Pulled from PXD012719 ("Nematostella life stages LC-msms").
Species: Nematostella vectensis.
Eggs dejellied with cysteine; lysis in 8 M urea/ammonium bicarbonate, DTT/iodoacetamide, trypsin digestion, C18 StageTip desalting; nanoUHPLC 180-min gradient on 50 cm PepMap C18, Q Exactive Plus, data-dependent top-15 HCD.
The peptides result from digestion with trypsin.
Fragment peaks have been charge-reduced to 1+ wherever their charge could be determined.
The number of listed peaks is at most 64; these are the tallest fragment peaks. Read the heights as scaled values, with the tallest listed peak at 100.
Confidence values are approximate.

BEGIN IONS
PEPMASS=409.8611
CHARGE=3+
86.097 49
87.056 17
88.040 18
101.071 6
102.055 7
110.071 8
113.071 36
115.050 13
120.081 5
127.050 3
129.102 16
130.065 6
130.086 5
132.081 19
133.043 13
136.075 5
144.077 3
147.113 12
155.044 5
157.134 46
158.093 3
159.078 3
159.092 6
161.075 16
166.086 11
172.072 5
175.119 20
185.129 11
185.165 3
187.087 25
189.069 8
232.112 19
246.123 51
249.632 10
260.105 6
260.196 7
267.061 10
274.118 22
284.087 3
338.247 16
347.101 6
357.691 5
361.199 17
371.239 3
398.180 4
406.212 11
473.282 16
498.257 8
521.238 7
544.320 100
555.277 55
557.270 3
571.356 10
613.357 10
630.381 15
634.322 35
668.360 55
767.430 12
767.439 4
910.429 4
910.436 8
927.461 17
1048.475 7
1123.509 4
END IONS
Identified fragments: 175.119 (y1 +R), 361.199 (y2 +W), 498.257 (y3 +H), 249.632 (y3++), 555.277 (y4 +G), 668.360 (y5 +L), 767.430 (y6 +V), 927.461 (y7 +C[+57.0215]), 557.270 (y9++ +GE), 172.072 (b2 +NG), 158.093 (y1-NH3), 910.436 (y7-NH3), 155.044 (b2-NH3), 284.087 (b3-NH3), 87.056 (a1), 144.077 (a2), 347.101 (GEC[+57.0215] internal), 86.097 (immonium L/I), 102.055 (immonium E), 110.071 (immonium H), 133.043 (immonium C(cam)), 159.092 (immonium W)
Putative peptide: NGEC[+57.0215]VLGHWR (prob. 99%)
Calculated mass: 1226.5615 Da
Matched intensity: 34%
Protein match: EGF-like domain-containing protein (NEMVEDRAFT_v1g60176, A7RXU8)
Residues: 216-225
Order not fixed by the main ion series: none